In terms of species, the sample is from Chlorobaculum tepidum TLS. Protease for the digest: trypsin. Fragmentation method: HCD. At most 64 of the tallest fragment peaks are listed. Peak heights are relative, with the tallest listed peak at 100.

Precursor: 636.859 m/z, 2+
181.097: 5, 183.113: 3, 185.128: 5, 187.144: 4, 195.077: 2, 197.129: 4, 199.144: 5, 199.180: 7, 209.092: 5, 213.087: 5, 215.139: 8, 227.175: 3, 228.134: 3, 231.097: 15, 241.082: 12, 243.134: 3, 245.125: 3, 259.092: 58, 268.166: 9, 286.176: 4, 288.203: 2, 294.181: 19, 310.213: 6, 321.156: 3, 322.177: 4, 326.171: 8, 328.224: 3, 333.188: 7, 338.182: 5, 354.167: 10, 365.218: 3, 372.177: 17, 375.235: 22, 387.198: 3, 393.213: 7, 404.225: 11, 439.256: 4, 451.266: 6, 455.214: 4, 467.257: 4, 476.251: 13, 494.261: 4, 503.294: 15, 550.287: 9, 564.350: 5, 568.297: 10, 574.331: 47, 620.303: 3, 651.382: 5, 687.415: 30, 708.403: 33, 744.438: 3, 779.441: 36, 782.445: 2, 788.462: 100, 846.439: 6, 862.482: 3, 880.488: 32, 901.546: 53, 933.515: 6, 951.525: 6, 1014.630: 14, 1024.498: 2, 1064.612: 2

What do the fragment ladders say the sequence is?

The precursor has m/z 636.859 and charge 2+, which gives a neutral mass of 1271.703 Da.

The y series goes from the C-terminus, and its starting value is water plus a proton (19.018):
y(n) 333.188: +314.170 = tentatively K + W, order unknown
y(n) 404.225: +71.037 = A
y(n) 503.294: +99.069 = V
y(n) 574.331: +71.037 = A
y(n) 687.415: +113.084 = L/I
y(n) 788.462: +101.047 = T
y(n) 901.546: +113.084 = L/I
y(n) 1014.630: +113.084 = L/I
Gap between the last y ion and the whole peptide (MH+): 258.08 = a gap consistent with E + E

b series, read from the N-terminus, starting from a proton (1.007):
b2 259.092: +258.085 = a gap consistent with E + E
b3 372.177: +113.085 = L/I

Combined: <gap 258.085>LLTLAVA<gap 314.170>. These steps give only the mass of each gap. Mass does not tell L from I, so L stands for either.

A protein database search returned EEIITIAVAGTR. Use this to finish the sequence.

- EE: calculated 258.085, observed 258.085
- GTR: calculated 314.170, observed 314.170
The whole peptide comes to 1271.709 Da, against 1271.703 measured.

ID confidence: 0.99
Fragment ions: 788.462 y8, 259.092 b2, 901.546 y9, 574.331 y6, 687.415 y7, 372.177 b3, 231.097 a2, 503.294 y5, 1014.630 y10, 241.082 b2-H2O, 404.225 y4, 354.167 b3-H2O, 568.297 b5-H2O, 268.166 int(TIA-H2O), 215.139 int(IT), 199.180 int(II-CO), 333.188 y3, 310.213 int(IIT-H2O), 185.128 int(IA), 187.144 int(IT-CO), 197.129 int(IT-H2O), 286.176 int(TIA), 387.198 y4-NH3, 227.175 int(II), 243.134 int(EI), 228.134 int(VAG), 328.224 int(IIT)